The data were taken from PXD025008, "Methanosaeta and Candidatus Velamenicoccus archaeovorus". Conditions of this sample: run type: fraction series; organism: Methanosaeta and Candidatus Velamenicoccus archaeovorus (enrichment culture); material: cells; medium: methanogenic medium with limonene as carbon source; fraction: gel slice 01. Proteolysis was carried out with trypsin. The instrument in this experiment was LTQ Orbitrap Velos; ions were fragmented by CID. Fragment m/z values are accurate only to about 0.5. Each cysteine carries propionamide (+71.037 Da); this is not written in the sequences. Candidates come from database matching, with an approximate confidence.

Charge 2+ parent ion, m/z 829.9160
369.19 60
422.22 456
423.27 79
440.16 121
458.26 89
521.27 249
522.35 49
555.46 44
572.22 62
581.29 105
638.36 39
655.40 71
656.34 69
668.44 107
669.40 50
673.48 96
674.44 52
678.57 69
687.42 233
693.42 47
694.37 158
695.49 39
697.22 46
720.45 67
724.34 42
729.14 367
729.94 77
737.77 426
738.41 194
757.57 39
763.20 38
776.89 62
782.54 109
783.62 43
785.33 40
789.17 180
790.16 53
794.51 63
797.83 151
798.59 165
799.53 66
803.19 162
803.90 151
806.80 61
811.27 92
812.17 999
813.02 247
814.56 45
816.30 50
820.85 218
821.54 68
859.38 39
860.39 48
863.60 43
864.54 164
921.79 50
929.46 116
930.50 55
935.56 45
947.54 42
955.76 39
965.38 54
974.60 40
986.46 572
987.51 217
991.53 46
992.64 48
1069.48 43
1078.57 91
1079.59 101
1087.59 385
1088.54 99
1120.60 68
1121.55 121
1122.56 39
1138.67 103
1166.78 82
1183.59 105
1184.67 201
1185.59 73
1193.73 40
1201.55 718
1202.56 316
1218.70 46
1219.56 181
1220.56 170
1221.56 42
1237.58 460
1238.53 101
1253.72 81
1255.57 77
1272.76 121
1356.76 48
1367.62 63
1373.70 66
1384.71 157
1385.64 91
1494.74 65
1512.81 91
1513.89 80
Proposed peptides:
1. AITTANTGM(ox)NFVFQK: 0.99
Modified residues: oxidation on M9; Chemical formula: C73H115N19O23S; Bond coverage: 13 of 14; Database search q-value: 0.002; Residues the ladder does not order: T4-A5
Assigned peaks:
369.19 → b4-H2O
422.22 → y3
423.27 → y3 13C
440.16 → b5-H2O
458.26 → b5
521.27 → y4
522.35 → y4 13C
572.22 → b6
655.40 → b7-H2O
668.44 → y5
669.40 → y5 13C
673.48 → b7
674.44 → b7 13C
687.42 → y12++
737.77 → y13++
782.54 → y6
783.62 → y6 13C
794.51 → y14++
820.85 → p-H2O++
859.38 → b9-H2O
860.39 → b9-NH3
929.46 → y7
930.50 → y7 13C
986.46 → y8
987.51 → y8 13C
991.53 → b10
1069.48 → y9-H2O
1087.59 → y9
1088.54 → y9 13C
1121.55 → b11-NH3
1122.56 → b11-NH3 13C
1183.59 → y10-H2O
1201.55 → y10
1202.56 → y10 13C
1219.56 → b12-H2O
1237.58 → b12
1238.53 → b12 13C
1255.57 → y11-NH3
1367.62 → b13-NH3
1373.70 → y12
1384.71 → b13
1385.64 → b13 13C
1494.74 → b14-H2O
1512.81 → b14
1513.89 → b14 13C